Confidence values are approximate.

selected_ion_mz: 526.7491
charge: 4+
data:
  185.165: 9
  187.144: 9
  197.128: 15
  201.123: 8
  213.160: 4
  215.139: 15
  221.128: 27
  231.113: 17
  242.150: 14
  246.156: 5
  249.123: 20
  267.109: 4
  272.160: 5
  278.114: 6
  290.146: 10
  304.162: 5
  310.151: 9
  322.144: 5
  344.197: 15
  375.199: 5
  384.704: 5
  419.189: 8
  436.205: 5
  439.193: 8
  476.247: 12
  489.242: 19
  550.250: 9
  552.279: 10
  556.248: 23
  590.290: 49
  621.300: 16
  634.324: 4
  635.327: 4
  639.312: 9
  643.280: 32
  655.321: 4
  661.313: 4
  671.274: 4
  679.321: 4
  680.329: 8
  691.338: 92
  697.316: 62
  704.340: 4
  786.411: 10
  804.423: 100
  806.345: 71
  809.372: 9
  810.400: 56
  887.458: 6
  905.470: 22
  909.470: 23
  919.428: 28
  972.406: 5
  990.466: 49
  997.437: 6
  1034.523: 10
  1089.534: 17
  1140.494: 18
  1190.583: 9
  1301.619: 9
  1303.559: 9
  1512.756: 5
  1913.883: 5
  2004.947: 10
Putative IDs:
1. TAHELSM(ox)QTVAIYSHEDR (very high)
PTMs: oxidation on M7
Chemical formula: C88H138N26O32S
Precursor mass error: -0.9 ppm
Share of listed intensity explained: 31%
Backbone bonds with an ion: 13 of 17
From protein: Pyruvate carboxylase 1 (PYC1, P11154)
Species: Saccharomyces cerevisiae
Neutral mass: 2102.967 Da
Order not shown by the fragments: T1-H3, M7-Q8, D17-R18
Ions assigned: 806.345 -> y6, 990.466 -> y8, 643.280 -> y5, 919.428 -> y7, 556.248 -> y4, 1089.534 -> y9, 621.300 -> b6-18, 552.279 -> b5, 290.146 -> y2, 1190.583 -> y10, 639.312 -> b6, 1301.619 -> y11-17, 310.151 -> b3, 419.189 -> y3, 439.193 -> b4, 997.437 -> b9-18, 272.160 -> internal-TVA, 1913.883 -> y16-18, 322.144 -> y5(2+)

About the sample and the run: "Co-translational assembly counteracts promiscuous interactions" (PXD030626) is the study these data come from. The biological source of the sample is Saccharomyces cerevisiae. Experimental condition: material: affinity pull-down eluate. Peptides were generated by digestion with trypsin. Spectra from Orbitrap Fusion Lumos. Multiply charged fragments may be listed at their singly charged m/z, since the data were charge-deconvoluted.